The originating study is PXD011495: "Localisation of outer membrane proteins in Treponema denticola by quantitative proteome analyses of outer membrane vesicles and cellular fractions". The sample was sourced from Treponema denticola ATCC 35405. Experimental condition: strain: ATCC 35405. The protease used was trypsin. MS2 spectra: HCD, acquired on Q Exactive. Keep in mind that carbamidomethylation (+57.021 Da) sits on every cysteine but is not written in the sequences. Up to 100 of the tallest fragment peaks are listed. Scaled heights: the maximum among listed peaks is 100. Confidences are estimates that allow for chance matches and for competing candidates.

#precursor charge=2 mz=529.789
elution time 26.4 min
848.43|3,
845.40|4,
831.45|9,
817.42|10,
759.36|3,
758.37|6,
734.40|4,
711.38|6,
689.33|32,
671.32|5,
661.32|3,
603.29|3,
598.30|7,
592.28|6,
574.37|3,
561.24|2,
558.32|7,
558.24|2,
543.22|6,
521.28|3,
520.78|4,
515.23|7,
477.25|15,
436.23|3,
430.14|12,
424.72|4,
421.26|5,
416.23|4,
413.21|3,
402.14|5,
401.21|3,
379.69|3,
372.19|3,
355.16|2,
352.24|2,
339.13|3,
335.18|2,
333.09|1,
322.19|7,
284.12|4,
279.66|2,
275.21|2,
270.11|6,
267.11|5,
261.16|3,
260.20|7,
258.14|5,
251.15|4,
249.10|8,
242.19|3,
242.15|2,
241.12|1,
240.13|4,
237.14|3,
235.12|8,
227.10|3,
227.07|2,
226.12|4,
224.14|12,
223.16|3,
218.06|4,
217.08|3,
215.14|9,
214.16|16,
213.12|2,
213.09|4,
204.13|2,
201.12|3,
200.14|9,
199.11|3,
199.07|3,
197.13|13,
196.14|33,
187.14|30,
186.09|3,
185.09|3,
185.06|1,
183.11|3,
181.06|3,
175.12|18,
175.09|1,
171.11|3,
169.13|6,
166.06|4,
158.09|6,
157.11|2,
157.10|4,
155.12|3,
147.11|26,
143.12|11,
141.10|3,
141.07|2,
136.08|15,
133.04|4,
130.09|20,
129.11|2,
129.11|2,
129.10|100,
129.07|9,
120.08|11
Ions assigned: 147.11 [y1], 260.20 [y2], 477.25 [y4], 592.28 [y5], 689.33 [y6], 817.42 [y7], 242.15 [b2], 129.10 [y1-H2O], 130.09 [y1-NH3], 242.19 [y2-H2O], 224.14 [b2-H2O], 352.24 [b3-H2O], 214.16 [a2], 520.78 [prec-H2O²⁺], 521.28 [prec-NH3²⁺], 270.11 [int. PN[Deamidated]G], 333.09 [int. N[Deamidated]GC], 430.14 [int. PN[Deamidated]GC], 543.22 [int. PN[Deamidated]GCL], 133.04 [imm. C(cam)]
Hits:
  QIKPN[Deamidated]GCLK (almost certain, 99%)
Mods: deamidation on N5
Calculated mass: 1057.5590 Da
Cleavages seen: 6 of 8
Protein match: Uncharacterized protein (TDE_0017, Q73RR8)
Measured neutral mass: 1057.563 Da
Order taken from the database: Q1-I2, G6-C7